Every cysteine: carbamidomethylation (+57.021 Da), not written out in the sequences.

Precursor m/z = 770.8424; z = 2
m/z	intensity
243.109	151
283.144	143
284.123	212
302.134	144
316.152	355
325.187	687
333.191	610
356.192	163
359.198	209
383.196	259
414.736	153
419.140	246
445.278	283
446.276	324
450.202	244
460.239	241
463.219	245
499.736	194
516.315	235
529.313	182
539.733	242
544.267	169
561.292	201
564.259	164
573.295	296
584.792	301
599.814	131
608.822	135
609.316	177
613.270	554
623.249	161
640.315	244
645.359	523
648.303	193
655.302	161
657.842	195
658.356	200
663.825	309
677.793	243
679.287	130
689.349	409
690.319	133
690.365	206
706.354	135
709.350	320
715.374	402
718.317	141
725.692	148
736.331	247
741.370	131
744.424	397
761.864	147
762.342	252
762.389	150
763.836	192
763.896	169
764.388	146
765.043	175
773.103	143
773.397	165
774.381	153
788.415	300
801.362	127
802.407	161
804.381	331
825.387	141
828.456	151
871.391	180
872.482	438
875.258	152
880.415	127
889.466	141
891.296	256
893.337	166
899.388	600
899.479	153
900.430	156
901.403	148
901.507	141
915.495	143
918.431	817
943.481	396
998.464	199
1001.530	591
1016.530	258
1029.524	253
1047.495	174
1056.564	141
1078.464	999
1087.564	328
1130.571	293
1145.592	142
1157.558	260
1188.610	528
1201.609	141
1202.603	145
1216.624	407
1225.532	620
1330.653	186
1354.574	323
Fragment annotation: {"y2 +WK": 333.191, "y3 +I": 446.276, "y6 +DNE": 804.381, "y7 +N": 918.431, "y8 +C": 1078.464, "y8++": 539.733, "y9 +F": 1225.532, "y9++": 613.270, "y10 +E": 1354.574, "y10++": 677.793, "b3 +SVE": 316.152, "b4 +F": 463.219, "b5 +C": 623.249, "y7-NH3": 901.403, "y11-H2O++": 718.317}
Putative peptide: SVEFCNDNEIWK
ID confidence: almost certain, 99%
Mods: only the fixed ones; Molecular formula: C67H97N17O23S; Theoretical neutral mass: 1539.6664 Da; Precursor error: +2.5 ppm; Matched intensity: 24%; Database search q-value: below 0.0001; Precursor neutral mass: 1539.670 Da; Stretches of unproven order: S1-V2, D7-E9, W11-K12
Likely interfering peptide: HPDADSLYVEQIDLGEEKPR, charge 3, m/z 771.05; its peaks: y4 529.313, y5 658.356, y6 715.374, y7 828.456, b8 899.388, y8 943.481, b9 998.464, y9 1056.564

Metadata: In terms of species, the sample is from Adineta vaga. Experimental condition: material: whole animal soluble protein extract. Protease used: trypsin. MS instrument: timsTOF Pro.